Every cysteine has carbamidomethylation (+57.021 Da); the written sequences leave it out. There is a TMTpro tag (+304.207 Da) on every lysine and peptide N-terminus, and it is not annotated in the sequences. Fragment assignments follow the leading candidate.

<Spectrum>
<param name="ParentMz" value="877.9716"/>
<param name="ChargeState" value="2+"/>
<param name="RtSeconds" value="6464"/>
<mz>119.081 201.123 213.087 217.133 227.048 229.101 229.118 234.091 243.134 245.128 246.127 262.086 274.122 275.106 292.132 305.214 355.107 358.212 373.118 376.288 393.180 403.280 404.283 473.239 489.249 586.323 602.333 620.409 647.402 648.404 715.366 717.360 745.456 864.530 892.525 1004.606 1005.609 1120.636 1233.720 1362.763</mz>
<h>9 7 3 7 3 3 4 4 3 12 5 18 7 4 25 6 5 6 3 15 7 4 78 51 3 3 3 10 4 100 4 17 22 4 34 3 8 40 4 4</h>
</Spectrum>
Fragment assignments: 201.123 (int. LD-CO); 217.133 (int. PF-CO); 229.118 (int. LD); 234.091 (int. TC-CO); 243.134 (int. IE); 245.128 (int. PF); 262.086 (int. TC); 274.122 (y2-H2O); 292.132 (y2); 305.214 (intact tag); 358.212 (int. PFL); 376.288 (a1); 393.180 (y3); 404.283 (b1); 473.239 (int. PFLD); 489.249 (int. PFPF); 586.323 (int. PFLDI); 602.333 (int. PFPFL); 620.409 (a3); 648.404 (b3); 715.366 (int. PFLDIE); 717.360 (int. PFPFLD); 745.456 (b4); 864.530 (a5); 892.525 (b5); 1005.609 (b6); 1120.636 (b7); 1233.720 (b8); 1362.763 (b9)
Assignment: VPFPFLDIETCI, probability 0.99
Formula: C77[13C]7H128N14[15N]2O22S
Residues whose order the peaks leave open: P2-F3, C11-I12

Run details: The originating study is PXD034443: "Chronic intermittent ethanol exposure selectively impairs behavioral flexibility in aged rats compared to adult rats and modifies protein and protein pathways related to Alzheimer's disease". Species of origin: Rattus norvegicus. The sample was digested using trypsin. Mass spectrometer used: Q Exactive HF.